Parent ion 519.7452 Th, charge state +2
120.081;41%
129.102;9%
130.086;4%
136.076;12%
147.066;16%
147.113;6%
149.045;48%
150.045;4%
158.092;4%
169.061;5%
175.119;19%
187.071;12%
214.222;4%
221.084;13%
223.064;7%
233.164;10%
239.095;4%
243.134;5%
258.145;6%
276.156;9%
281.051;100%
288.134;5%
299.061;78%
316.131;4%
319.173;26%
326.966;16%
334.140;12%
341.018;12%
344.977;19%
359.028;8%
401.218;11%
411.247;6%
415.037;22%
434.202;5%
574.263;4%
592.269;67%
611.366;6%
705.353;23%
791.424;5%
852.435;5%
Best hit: EGFIASDGSR (99%)
Explained intensity: 33%; Bond coverage: 6 of 9; Residues whose order the peaks leave open: E1-G2, A5-S6, G8-S9
Fragment ions:
120.081;41% [F immonium]
129.102;9% [unknown]
130.086;4% [unknown]
136.076;12% [unknown]
147.066;16% [unknown]
147.113;6% [unknown]
149.045;48% [unknown]
150.045;4% [unknown]
158.092;4% [y1-NH3+]
169.061;5% [b2-H2O+]
175.119;19% [y1+]
187.071;12% [b2+]
214.222;4% [unknown]
221.084;13% [unknown]
223.064;7% [unknown]
233.164;10% [unknown]
239.095;4% [unknown]
243.134;5% [unknown]
258.145;6% [unknown]
276.156;9% [unknown]
281.051;100% [unknown]
288.134;5% [unknown]
299.061;78% [unknown]
316.131;4% [b3-H2O+]
319.173;26% [y3+]
326.966;16% [unknown]
334.140;12% [b3+]
341.018;12% [unknown]
344.977;19% [unknown]
359.028;8% [unknown]
401.218;11% [unknown]
411.247;6% [unknown]
415.037;22% [unknown]
434.202;5% [y4+]
574.263;4% [y6-H2O+]
592.269;67% [y6+]
611.366;6% [unknown]
705.353;23% [y7+]
791.424;5% [unknown]
852.435;5% [unknown]

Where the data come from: The protease used was trypsin. The fragmentation method was HCD, and the measurements were made on Q Exactive HF.